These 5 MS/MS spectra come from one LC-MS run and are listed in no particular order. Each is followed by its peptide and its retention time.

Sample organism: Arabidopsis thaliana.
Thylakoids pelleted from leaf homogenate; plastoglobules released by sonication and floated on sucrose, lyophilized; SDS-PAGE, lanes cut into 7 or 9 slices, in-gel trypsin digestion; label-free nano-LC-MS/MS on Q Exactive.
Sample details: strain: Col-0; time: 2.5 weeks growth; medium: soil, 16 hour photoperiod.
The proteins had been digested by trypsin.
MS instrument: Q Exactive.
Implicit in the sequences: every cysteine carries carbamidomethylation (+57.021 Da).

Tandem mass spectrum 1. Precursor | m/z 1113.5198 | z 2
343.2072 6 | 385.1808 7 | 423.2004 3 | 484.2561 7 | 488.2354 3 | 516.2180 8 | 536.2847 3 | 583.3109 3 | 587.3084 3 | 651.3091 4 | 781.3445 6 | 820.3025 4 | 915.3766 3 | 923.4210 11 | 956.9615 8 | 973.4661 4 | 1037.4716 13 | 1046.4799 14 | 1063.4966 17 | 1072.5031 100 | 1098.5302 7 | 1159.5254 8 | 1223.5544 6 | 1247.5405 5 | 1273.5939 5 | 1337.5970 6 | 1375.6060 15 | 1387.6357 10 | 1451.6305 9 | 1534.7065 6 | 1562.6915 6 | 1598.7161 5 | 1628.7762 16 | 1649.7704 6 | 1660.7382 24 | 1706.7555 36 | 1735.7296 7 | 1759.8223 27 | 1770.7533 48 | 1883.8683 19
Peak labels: y3 at 423.2004 | y4 at 536.2847 | y5 at 651.3091 | y8 at 923.4210 | y9-CH4SO at 973.4661 | y9 at 1037.4716 | y10 at 1223.5544 | y11-CH4SO at 1273.5939 | y11 at 1337.5970 | y12-CH4SO at 1387.6357 | y12 at 1451.6305 | y13-CH4SO at 1534.7065 | y13 at 1598.7161 | y15-CH4SO at 1706.7555 | y15 at 1770.7533 | y16 at 1883.8683
Peptide call: AASLIGDFNNWNSNADIM[Oxidation]TR
Conf.: high
Competing matches: -
Retention time: 38.3 min

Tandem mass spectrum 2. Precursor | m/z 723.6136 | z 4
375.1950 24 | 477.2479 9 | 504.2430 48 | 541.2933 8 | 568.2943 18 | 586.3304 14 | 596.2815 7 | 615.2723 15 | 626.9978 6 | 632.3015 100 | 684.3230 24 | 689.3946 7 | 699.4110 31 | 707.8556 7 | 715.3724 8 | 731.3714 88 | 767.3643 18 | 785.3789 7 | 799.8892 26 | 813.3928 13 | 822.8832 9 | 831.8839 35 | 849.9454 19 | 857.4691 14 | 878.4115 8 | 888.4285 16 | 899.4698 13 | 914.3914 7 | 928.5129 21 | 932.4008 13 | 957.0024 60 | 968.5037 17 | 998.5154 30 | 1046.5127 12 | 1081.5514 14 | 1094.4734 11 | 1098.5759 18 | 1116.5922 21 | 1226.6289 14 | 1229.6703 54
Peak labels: y3 at 375.1950 | y4 at 504.2430 | b5 at 586.3304 | y5-NH3 at 615.2723 | y5 at 632.3015 | internal PKDEVD at 684.3230 | b6 at 699.4110 | y6 at 731.3714 | y14-CH4SO^2 at 799.8892 | y14-H2O^2 at 822.8832 | y14^2 at 831.8839 | b16^2 at 849.9454 | b8 at 857.4691 | y7 at 878.4115 | y15^2 at 888.4285 | b17^2 at 899.4698 | b9 at 928.5129 | b18^2 at 957.0024 | b10-NH3 at 998.5154 | y19^2 at 1046.5127 | y9 at 1094.4734 | b11-H2O at 1098.5759 | b11 at 1116.5922 | b12 at 1229.6703
Peptide call: KQDITITGASTLPKDEVDTM[Oxidation]VQEAER
Conf.: high
Competing matches: -
Retention time: 30.7 min

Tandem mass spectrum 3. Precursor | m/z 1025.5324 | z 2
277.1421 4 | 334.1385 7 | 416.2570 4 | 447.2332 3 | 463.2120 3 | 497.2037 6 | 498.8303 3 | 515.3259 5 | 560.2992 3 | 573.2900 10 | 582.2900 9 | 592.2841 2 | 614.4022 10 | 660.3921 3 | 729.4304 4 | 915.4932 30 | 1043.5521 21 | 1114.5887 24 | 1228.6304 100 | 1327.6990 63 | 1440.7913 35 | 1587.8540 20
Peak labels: internal GEF at 334.1385 | y4 at 416.2570 | internal YGEF at 497.2037 | y5 at 515.3259 | b5-H2O at 592.2841 | y6 at 614.4022 | y7 at 729.4304 | y9 at 915.4932 | y10 at 1043.5521 | y11 at 1114.5887 | y12 at 1228.6304 | y13 at 1327.6990 | y14 at 1440.7913 | y15 at 1587.8540
Peptide call: LYGEFLVNAQGEDVVAGIR
Conf.: high
Competing matches: -
Retention time: 39.2 min

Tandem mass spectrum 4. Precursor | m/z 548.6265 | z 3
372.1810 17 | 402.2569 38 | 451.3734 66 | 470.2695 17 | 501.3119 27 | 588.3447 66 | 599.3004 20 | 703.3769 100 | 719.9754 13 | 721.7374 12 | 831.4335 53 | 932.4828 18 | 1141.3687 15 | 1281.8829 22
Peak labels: b4 at 470.2695 | y4 at 501.3119 | y5 at 588.3447 | b5 at 599.3004 | y6 at 703.3769 | y7 at 831.4335 | y8 at 932.4828
Peptide call: NLIEEITQDSVNLR
Conf.: high
Competing matches: -
Retention time: 41.3 min

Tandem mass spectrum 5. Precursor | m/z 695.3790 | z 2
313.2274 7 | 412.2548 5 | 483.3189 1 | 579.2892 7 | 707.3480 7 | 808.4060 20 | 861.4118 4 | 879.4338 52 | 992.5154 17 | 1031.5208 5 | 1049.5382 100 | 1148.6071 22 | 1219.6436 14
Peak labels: y4 at 579.2892 | y5 at 707.3480 | y7 at 879.4338 | y8 at 992.5154 | y9-H2O at 1031.5208 | y9 at 1049.5382 | y10 at 1148.6071 | y11 at 1219.6436
Peptide call: VAAVGIATQFQER
Conf.: high
Competing matches: -
Retention time: 31.7 min